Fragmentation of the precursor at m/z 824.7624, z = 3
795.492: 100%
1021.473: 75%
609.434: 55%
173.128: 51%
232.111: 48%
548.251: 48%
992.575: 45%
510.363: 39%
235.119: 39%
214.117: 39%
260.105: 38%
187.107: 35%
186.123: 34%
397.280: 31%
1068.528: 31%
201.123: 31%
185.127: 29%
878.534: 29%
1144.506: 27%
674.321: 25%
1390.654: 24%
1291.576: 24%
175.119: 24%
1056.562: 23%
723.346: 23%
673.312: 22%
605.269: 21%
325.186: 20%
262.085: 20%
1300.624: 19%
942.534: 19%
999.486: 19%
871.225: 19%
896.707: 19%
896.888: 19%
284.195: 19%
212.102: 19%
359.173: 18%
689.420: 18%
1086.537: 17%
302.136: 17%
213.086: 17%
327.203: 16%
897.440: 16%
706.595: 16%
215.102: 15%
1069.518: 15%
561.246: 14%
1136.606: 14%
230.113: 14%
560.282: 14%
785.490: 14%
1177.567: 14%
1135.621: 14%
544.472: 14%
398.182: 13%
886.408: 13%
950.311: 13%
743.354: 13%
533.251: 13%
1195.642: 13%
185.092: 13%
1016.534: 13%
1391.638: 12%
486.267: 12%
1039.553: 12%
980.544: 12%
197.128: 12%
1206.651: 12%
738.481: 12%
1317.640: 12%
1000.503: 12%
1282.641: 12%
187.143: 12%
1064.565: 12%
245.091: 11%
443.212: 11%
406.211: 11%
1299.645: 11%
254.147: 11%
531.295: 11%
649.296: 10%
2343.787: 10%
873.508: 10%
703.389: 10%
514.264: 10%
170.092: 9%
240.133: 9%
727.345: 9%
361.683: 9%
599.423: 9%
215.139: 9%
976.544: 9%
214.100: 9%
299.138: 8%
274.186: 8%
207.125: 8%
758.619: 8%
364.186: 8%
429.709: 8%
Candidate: QTIPHYYLSVDVNM[+15.9949]GEVLLVR[+10.0083]
Match confidence: highly likely
PTMs: oxidation on M14 and a heavy SILAC label on R21; Chemical formula: C105[13C]6H176N24[15N]4O33S; Calculated monoisotopic mass: 2471.2758 Da; Share of listed intensity explained: 35%; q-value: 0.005; Observed mass: 2471.265 Da; Order taken from the database: Q1-T2, I3-L8, S9-D11
Annotated peaks: 795.492 = y(7), 609.434 = y(5), 992.575 = y(9)-CH4SO, 510.363 = y(4), 397.280 = y(3), 185.127 = y(1), 878.534 = y(8)-CH4SO, 1056.562 = y(9), 723.346 = b(6)-NH3, 325.186 = b(3)-H2O, 1300.624 = b(11)-NH3, 942.534 = y(8), 999.486 = b(8)-NH3, 284.195 = y(2), 212.102 = b(2)-H2O, 1086.537 = b(9)-NH3, 302.136 = int(SVD), 213.086 = b(2)-NH3, 561.246 = int(PHYY), 230.113 = b(2), 560.282 = b(5)-NH3, 398.182 = int(PHY), 886.408 = b(7)-NH3, 1016.534 = b(8), 1039.553 = y(9)-NH3, 738.481 = y(6), 1317.640 = b(11), 443.212 = b(7)-H2O^2, 1299.645 = b(11)-H2O, 361.683 = b(6)-H2O^2, 364.186 = int(YLS)

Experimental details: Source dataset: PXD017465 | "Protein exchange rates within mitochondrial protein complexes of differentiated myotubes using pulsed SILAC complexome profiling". The sample was taken from Mus musculus. Differentiated mouse C2C12 myotubes were pulse-labelled with heavy SILAC amino acids for 6 or 7 hours. Mitochondrial complexes were separated by blue native PAGE and the gel was cut into 48 slices, to measure protein exchange rates within mitochondrial complexes. Mitochondria isolated, digitonin-solubilised, blue native PAGE, 48 gel slices, in-gel trypsin digestion, LC-MS/MS on Q Exactive, MaxQuant iBAQ. Sample conditions: strain: C2C12; material: differentiated myotubes, mitochondrial fraction; treatment: pulsed SILAC heavy arginine and lysine; time: 7 hours labelling. Proteolysis was carried out with trypsin. Spectra were acquired by HCD fragmentation; the instrument was Q Exactive.